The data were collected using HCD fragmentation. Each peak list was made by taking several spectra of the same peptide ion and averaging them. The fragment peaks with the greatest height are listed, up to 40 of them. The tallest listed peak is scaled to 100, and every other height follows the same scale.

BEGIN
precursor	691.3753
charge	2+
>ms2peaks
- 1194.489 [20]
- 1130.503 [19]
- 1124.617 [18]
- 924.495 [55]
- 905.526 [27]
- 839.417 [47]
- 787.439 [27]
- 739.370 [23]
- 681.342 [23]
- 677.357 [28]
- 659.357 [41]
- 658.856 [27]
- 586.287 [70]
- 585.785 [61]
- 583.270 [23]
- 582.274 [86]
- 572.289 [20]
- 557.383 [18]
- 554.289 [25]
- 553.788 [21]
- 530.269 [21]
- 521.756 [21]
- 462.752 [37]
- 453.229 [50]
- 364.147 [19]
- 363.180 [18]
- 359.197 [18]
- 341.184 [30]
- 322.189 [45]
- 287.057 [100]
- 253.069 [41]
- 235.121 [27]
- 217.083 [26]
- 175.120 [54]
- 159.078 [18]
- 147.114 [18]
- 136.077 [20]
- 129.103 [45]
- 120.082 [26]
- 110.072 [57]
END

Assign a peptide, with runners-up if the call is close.
#1 SAVTVHDDGLVLR - 0.99

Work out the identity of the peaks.
110.072	Imm-H
159.078	b2
175.120	y1
341.184	b4-H2O
359.197	b4
462.752	y8^2+
557.383	y5
787.439	y7
924.495	y8
1124.617	y10

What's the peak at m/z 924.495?
You are looking at y8 at m/z 924.495, which corresponds to the last 8 residues (HDDGLVLR), charge 1+.

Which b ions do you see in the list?
b2 and b4.

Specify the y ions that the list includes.
y1, y5, y7, y8 and y10.